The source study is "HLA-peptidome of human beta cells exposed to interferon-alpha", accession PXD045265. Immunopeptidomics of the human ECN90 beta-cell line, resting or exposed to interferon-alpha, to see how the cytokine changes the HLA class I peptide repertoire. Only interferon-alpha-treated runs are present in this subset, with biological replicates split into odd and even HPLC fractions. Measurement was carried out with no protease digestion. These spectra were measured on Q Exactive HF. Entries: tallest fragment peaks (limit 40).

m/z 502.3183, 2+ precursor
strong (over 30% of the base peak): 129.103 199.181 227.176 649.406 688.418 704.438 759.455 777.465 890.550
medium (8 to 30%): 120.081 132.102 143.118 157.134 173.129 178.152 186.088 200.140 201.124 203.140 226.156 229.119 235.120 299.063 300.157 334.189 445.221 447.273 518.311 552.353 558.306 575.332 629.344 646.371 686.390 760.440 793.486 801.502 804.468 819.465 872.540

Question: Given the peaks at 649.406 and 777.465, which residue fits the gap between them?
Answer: Gap: 128.059 | Match: glutamine (Q) | Residue mass: 128.059

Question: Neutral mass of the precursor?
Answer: M = (m/z − 1.00728) × 2 = 1002.622 Da.

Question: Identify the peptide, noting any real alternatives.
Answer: ILQPHVIAL
Estimated probability: 0.99

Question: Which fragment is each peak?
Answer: 132.102 -> y(1) +L | 203.140 -> y(2) +A | 552.353 -> y(5) +HVI | 649.406 -> y(6) +P | 777.465 -> y(7) +Q | 890.550 -> y(8) +L | 227.176 -> b(2) +IL | 688.418 -> b(6) | 801.502 -> b(7) +I | 872.540 -> b(8) +A | 760.440 -> y(7)-NH3 | 199.181 -> a(2) | 334.189 -> internal-PHV | 447.273 -> internal-PHVI | 518.311 -> internal-PHVIA

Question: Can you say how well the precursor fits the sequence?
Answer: Theory gives m/z 502.3186; the error is then -0.6 ppm.

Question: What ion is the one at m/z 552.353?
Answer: The signal at m/z 552.353 corresponds to y(5), namely the last 5 residues (HVIAL), charge 1+.

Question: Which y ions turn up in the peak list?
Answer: y1, y2, y5, y6, y7 and y8.

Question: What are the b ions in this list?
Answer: b2, b6, b7 and b8.